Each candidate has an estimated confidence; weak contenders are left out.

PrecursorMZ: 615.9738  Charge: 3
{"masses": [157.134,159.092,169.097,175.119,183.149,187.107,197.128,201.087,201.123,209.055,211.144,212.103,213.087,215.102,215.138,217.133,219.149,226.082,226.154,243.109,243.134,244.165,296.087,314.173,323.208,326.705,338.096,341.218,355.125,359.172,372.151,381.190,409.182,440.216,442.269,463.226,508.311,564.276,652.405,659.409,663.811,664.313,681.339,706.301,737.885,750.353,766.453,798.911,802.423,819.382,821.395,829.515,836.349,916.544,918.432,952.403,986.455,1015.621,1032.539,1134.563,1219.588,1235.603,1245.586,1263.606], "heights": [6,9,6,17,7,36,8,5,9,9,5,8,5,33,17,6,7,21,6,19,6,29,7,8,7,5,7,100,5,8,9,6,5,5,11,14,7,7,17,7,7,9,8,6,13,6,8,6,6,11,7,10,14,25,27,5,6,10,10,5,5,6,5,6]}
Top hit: no reliable match
Observed mass: 1844.900 Da

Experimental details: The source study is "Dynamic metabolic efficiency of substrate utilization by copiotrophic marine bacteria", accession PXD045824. The study's record names Alteromonas macleodii and Ruegeria pomeroyi DSS-3. Experimental condition: strain: DSS-3; material: cells; medium: acetate. The digestion used trypsin. The mass spectrometer used for acquisition was Orbitrap Fusion.